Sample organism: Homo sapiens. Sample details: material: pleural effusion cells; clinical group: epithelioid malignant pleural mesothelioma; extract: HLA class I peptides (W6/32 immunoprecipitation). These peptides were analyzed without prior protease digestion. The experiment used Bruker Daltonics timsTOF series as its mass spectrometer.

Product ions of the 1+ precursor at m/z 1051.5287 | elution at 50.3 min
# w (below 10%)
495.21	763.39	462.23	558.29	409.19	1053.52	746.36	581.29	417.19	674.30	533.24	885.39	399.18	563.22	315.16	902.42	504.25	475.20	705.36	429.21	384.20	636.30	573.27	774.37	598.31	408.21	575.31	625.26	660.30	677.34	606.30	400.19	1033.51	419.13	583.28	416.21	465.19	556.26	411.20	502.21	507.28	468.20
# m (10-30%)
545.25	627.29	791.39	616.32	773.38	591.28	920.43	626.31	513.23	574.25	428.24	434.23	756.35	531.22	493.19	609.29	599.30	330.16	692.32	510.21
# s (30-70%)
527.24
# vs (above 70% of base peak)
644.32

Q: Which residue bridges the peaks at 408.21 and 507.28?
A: With a residue mass of 99.07, valine (V) matches the gap of 99.07.

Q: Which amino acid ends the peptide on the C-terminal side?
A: Leucine or isoleucine, written L/I.

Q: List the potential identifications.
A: {"SEISQVFEI": "99%"}

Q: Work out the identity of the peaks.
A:
  315.16 internal-SQV
  330.16 b3
  399.18 b4-H2O
  408.21 y3
  417.19 b4
  428.24 internal-ISQV
  462.23 internal-SQVF
  507.28 y4
  527.24 b5-H2O
  545.25 b5
  616.32 a6
  626.31 b6-H2O
  627.29 b6-NH3
  644.32 b6
  763.39 a7
  773.38 b7-H2O
  774.37 b7-NH3
  791.39 b7
  902.42 b8-H2O
  920.43 b8
  1033.51 prec-H2O